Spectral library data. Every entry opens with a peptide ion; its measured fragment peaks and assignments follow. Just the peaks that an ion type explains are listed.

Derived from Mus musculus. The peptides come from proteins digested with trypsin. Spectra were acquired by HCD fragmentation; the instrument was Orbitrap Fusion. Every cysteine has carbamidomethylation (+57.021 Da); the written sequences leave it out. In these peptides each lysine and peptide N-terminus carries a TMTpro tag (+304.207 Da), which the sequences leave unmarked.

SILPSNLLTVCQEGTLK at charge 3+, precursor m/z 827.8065
'281.125','10.2' [int(PSN-H2O)]
'299.136','10.6' [int(PSN)]
'305.215','14.3' [whole tag]
'392.247','7.0' [b1]
'451.321','100.0' [y1]
'505.332','24.4' [b2]
'564.406','27.7' [y2]
'618.417','94.7' [b3]
'665.454','18.7' [y3]
'722.476','26.3' [y4]
'802.500','7.6' [b5]
'851.520','13.2' [y5]
'916.545','37.4' [b6]
'1029.630','17.1' [b7]
'1139.608','12.9' [y7]
'1142.714','10.8' [b8]
ID confidence: high, 90%

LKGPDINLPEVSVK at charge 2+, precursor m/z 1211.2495
'305.216','25.0' [whole tag]
'418.300','28.7' [b1]
'451.323','100.0' [y1]
'550.394','37.5' [y2]
'637.424','49.7' [y3]
'673.924','22.1' [b7++]
'730.464','36.6' [b8++]
'843.517','26.4' [b10++]
'850.611','36.3' [b2]
'962.591','54.8' [y6]
'1346.841','35.7' [b7]
'1459.921','25.2' [b8]
ID confidence: very high, 99%